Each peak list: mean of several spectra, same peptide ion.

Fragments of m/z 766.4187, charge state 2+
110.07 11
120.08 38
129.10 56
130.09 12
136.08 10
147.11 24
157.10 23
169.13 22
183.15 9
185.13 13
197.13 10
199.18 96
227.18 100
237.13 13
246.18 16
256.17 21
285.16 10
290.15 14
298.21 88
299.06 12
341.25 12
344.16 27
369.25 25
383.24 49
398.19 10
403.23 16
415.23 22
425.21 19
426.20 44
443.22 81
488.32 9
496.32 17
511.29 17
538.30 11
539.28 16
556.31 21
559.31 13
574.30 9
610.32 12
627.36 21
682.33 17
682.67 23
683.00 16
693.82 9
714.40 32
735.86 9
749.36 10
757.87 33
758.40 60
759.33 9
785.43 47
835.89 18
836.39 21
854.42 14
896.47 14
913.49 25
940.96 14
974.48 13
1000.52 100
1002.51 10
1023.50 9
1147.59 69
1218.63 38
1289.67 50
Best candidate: LLAAFSQASM(+15.99)IHVK (confidence 99%)
Calculated monoisotopic mass: 1530.8228 Da | Matched intensity: 35% | Protein: Inducible lysine decarboxylase (cadA, P0A9H3) | Protein positions: 368-381 | Organism: Escherichia coli | Order taken from the database: F5-M10
Interpreted peaks:
110.07 11 imm H
120.08 38 imm F
129.10 56 y(1)-H2O
130.09 12 y(1)-NH3
136.08 10 ?
147.11 24 y(1)
157.10 23 ?
169.13 22 ?
183.15 9 ?
185.13 13 ?
197.13 10 ?
199.18 96 a(2)
227.18 100 b(2)
237.13 13 ?
246.18 16 y(2)
256.17 21 int(LAA)
285.16 10 ?
290.15 14 int(AAF)
298.21 88 b(3)
299.06 12 ?
341.25 12 a(4)
344.16 27 ?
369.25 25 b(4)
383.24 49 y(3)
398.19 10 ?
403.23 16 int(LAAF)
415.23 22 ?
425.21 19 ?
426.20 44 ?
443.22 81 ?
488.32 9 ?
496.32 17 y(4)
511.29 17 ?
538.30 11 ?
539.28 16 ?
556.31 21 ?
559.31 13 ?
574.30 9 ?
610.32 12 ?
627.36 21 ?
682.33 17 ?
682.67 23 ?
683.00 16 ?
693.82 9 ?
714.40 32 ?
735.86 9 ?
749.36 10 ?
757.87 33 ?
758.40 60 ?
759.33 9 ?
785.43 47 ?
835.89 18 ?
836.39 21 ?
854.42 14 ?
896.47 14 ?
913.49 25 ?
940.96 14 ?
974.48 13 ?
1000.52 100 ?
1002.51 10 ?
1023.50 9 ?
1147.59 69 ?
1218.63 38 ?
1289.67 50 ?

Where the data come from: Species: Escherichia coli. The experiment used HCD for fragmentation.